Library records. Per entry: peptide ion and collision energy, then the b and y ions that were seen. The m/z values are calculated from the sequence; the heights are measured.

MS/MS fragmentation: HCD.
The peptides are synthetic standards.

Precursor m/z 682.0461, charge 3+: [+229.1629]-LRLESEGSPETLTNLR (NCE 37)
- 175.119 : 73 (y1)
- 250.181 : 23 (b2(2+))
- 288.203 : 14 (y2)
- 343.254 : 9 (b1)
- 371.245 : 32 (b4(2+))
- 402.246 : 14 (y3)
- 414.761 : 9 (b5(2+))
- 472.264 : 27 (y8(2+))
- 479.282 : 41 (b6(2+))
- 503.294 : 50 (y4)
- 507.793 : 36 (b7(2+))
- 551.309 : 64 (b8(2+))
- 599.835 : 9 (b9(2+))
- 616.378 : 41 (y5)
- 664.356 : 68 (b10(2+))
- 714.880 : 50 (b11(2+))
- 717.425 : 100 (y6)
- 741.482 : 9 (b4)
- 771.422 : 9 (b12(2+))
- 821.946 : 5 (b13(2+))
- 846.468 : 55 (y7)
- 878.968 : 9 (b14(2+))
- 935.510 : 9 (b15(2+))
- 943.521 : 86 (y8)
- 957.557 : 9 (b6)
- 1014.578 : 14 (b7)
- 1030.553 : 9 (y9)
- 1087.574 : 23 (y10)
- 1101.610 : 18 (b8)
- 1303.649 : 9 (y12)
- 1327.706 : 5 (b10)

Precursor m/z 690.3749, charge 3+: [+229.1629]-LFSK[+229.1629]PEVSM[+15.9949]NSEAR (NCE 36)
- 175.119 : 46 (y1)
- 246.156 : 100 (y2)
- 343.254 : 43 (b1)
- 375.199 : 4 (y3)
- 462.231 : 4 (y4)
- 467.810 : 71 (b4(2+))
- 490.323 : 19 (b2)
- 516.336 : 4 (b5(2+))
- 576.274 : 10 (y5)
- 577.355 : 13 (b3)
- 580.858 : 54 (b6(2+))
- 630.392 : 32 (b7(2+))
- 673.908 : 25 (b8(2+))
- 747.426 : 5 (b9(2+))
- 790.401 : 3 (y12(2+))
- 804.447 : 4 (b10(2+))
- 810.341 : 3 (y7)
- 847.963 : 5 (b11(2+))
- 863.935 : 9 (y13(2+))
- 909.409 : 5 (y8)
- 912.484 : 13 (b12(2+))
- 934.613 : 5 (b4)
- 948.003 : 9 (b13(2+))
- 1135.505 : 10 (y10)

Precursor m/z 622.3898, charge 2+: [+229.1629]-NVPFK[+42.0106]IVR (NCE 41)
- 175.119 : 68 (y1)
- 274.187 : 7 (y2)
- 344.213 : 100 (b1)
- 387.271 : 4 (y3)
- 429.258 : 2 (b5(2+))
- 443.282 : 69 (b2)
- 540.334 : 5 (b3)
- 557.377 : 3 (y4)
- 687.403 : 15 (b4)
- 801.498 : 23 (y6)
- 857.508 : 13 (b5)
- 900.567 : 6 (y7)
- 970.592 : 2 (b6)

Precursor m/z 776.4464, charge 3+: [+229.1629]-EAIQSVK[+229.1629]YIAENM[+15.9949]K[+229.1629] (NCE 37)
- 359.213 : 53 (b1)
- 376.276 : 37 (y1)
- 430.250 : 63 (b2)
- 543.334 : 47 (b3)
- 607.879 : 89 (b7(2+))
- 637.354 : 11 (y3)
- 671.393 : 42 (b4)
- 689.411 : 100 (b8(2+))
- 745.953 : 68 (b9(2+))
- 758.425 : 32 (b5)
- 766.397 : 5 (y4)
- 781.471 : 42 (b10(2+))
- 837.434 : 16 (y5)
- 845.993 : 47 (b11(2+))
- 857.493 : 21 (b6)
- 903.014 : 26 (b12(2+))
- 950.518 : 5 (y6)
- 1113.581 : 5 (y7)
- 1214.751 : 5 (b7)